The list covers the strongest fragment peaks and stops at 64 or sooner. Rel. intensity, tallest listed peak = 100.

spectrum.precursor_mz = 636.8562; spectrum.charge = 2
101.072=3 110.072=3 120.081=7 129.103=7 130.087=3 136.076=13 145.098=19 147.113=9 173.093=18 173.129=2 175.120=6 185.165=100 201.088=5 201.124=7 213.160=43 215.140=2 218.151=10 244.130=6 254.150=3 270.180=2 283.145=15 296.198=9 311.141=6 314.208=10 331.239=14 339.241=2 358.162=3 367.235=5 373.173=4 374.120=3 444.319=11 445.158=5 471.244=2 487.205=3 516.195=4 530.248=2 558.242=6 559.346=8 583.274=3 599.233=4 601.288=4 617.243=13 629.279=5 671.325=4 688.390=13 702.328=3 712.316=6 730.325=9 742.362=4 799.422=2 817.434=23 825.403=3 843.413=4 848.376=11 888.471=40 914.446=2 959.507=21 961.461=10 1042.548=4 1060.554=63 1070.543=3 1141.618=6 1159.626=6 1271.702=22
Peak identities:
- 147.113: y1 +K
- 218.151: y2 +A
- 331.239: y3 +L
- 444.319: y4 +I
- 559.346: y5 +D
- 688.390: y6 +E
- 817.434: y7 +E
- 888.471: y8 +A
- 959.507: y9 +A
- 1060.554: y10 +T
- 1159.626: y11 +V
- 213.160: b2 +IV
- 314.208: b3 +T
- 129.103: y1-H2O
- 130.087: y1-NH3
- 201.124: y2-NH3
- 799.422: y7-H2O
- 1042.548: y10-H2O
- 1141.618: y11-H2O
- 296.198: b3-H2O
- 367.235: b4-H2O
- 185.165: a2
- 145.098: internal TA-CO
- 173.093: internal TA
- 201.088: internal AE
- 244.130: internal TAA
- 358.162: internal EDI
- 373.173: internal TAAE
- 374.120: internal EED
- 445.158: internal AEED
- 471.244: internal EDIL
- 487.205: internal EEDI
Possible peptides:
  IVTAAEEDILAK (confidence 0.99)
Calculated monoisotopic mass: 1271.6973 Da | Protein match: Pyruvate kinase (pyk2, A0ABY3Z8J8) | Residues: 329-340 | Organism: Streptomyces rimosus | Precursor neutral mass: 1271.698 Da

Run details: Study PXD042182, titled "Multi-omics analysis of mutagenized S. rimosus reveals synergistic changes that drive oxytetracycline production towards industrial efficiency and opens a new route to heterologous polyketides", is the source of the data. In terms of species, the sample is from Streptomyces rimosus subsp. rimosus. Protein digestion was performed with trypsin. Instrument: Q Exactive HF. Multiply charged fragments may be listed at their singly charged m/z, since the data were charge-deconvoluted.